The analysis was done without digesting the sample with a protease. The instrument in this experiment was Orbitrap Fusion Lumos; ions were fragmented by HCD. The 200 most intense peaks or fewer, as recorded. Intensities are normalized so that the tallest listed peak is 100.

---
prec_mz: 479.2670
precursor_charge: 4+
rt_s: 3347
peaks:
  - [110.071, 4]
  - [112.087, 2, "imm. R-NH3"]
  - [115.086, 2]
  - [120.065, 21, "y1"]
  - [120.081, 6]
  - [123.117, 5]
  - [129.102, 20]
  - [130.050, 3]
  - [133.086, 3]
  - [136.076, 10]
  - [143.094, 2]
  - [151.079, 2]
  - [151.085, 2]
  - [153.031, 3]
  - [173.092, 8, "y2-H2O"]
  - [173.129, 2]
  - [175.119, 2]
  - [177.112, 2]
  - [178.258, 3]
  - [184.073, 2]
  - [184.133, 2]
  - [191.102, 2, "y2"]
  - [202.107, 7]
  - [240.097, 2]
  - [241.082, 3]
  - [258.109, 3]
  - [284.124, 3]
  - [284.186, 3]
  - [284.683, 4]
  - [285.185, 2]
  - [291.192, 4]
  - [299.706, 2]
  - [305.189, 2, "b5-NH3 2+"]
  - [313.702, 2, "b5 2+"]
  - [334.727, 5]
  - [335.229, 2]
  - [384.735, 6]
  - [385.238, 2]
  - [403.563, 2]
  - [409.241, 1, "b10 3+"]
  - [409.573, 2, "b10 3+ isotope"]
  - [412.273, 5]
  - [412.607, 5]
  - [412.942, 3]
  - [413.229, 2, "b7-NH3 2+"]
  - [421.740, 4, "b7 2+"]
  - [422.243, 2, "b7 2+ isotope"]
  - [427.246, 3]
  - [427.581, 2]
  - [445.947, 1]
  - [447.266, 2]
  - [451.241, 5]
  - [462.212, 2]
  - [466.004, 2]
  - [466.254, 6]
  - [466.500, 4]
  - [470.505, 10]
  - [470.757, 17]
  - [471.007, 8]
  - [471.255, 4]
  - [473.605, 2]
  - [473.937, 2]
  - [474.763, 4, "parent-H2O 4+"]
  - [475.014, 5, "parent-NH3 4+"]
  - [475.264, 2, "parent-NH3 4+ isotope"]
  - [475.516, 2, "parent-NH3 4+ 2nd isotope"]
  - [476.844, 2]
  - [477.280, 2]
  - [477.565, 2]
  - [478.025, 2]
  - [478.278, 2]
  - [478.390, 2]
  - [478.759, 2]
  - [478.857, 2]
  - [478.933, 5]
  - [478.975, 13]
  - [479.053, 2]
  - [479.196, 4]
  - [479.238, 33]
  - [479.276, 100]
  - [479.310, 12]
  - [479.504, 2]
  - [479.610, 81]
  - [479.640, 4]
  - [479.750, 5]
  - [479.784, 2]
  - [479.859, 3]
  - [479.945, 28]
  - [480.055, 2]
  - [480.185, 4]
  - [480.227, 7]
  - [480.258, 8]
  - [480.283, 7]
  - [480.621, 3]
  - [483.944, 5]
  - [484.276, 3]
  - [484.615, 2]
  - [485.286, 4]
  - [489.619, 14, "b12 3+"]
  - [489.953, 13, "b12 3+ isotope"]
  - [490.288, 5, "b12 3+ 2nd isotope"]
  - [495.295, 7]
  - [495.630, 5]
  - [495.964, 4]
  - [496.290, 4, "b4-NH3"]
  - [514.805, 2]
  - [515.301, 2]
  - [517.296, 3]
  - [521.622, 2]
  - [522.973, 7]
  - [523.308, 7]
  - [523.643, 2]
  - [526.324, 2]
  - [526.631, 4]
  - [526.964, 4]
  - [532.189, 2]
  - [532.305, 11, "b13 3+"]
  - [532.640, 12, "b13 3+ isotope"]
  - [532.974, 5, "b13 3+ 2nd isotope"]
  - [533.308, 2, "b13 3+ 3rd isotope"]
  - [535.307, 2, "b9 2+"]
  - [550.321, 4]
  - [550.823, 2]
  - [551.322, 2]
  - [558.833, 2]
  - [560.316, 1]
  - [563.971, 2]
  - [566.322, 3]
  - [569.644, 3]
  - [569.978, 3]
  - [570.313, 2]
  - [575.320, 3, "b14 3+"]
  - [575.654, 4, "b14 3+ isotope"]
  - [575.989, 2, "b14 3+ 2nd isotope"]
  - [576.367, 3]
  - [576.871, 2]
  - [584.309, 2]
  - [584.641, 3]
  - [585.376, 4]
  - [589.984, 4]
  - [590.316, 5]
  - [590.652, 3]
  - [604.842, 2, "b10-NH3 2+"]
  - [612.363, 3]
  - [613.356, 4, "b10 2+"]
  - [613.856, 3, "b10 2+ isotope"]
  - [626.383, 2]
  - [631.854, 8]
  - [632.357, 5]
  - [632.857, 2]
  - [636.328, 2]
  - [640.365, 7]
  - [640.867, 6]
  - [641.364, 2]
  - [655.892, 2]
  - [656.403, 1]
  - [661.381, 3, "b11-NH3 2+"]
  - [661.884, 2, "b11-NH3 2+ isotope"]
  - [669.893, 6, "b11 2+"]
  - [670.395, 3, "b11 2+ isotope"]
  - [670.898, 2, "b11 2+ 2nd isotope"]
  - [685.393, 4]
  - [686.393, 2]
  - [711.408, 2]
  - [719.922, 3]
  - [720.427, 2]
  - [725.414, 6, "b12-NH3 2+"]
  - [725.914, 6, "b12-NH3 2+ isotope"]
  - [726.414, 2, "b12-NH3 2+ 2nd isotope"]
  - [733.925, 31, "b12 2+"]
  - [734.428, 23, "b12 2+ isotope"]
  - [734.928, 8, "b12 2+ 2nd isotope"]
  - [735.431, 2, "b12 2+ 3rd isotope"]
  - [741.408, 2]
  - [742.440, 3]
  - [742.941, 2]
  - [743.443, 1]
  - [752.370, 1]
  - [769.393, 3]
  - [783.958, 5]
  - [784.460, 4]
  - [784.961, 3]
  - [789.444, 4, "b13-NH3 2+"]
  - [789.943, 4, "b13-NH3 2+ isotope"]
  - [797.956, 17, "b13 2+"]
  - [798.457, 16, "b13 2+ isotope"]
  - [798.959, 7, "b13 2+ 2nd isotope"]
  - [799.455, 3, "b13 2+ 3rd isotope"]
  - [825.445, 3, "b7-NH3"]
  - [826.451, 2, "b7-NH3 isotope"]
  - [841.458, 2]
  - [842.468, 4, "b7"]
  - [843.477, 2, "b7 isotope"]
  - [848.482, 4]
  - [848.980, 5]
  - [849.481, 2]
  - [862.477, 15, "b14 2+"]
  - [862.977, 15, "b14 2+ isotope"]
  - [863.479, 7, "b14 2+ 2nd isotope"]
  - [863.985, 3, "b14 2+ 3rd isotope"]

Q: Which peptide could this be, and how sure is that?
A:
#1 KDRIISEINRLQQEAT - firm, 99%

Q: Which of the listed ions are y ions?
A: y1 and y2.

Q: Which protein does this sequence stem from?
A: EMILIN-1 (EMILIN1, Q9Y6C2), residues 682 to 697.

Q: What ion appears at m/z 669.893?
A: m/z 669.893 is labelled b11 2+, which refers to the first 11 residues (KDRIISEINRL), charge 2+.